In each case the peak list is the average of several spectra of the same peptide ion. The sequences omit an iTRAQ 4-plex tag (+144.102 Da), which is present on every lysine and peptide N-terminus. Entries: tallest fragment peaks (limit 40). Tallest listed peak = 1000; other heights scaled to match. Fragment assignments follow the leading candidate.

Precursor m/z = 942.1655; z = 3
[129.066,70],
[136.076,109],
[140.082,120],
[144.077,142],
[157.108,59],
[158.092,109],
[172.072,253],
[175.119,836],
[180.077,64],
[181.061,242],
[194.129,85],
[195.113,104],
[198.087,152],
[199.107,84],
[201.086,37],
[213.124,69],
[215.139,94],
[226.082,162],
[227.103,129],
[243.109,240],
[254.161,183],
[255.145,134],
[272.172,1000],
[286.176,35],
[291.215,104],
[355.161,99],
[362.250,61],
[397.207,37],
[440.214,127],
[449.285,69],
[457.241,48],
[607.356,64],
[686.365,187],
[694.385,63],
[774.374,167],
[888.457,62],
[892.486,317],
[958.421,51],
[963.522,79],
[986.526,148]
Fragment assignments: y1 (291.215), y2 (362.250), y3 (449.285), y5 (607.356), y6 (694.385), y8 (892.486), y9 (963.522), b6 (774.374), b8 (986.526), imm(Y) (136.076)
Candidates, best first:
  VQETGDIVISNAYVDLAPTSGTSAK [0.90]
Formula: C117[13C]6H202N30[15N]2O43
Backbone bonds with an ion: 9 of 24

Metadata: Source species: Plasmodium falciparum. Peptide fragmentation: HCD.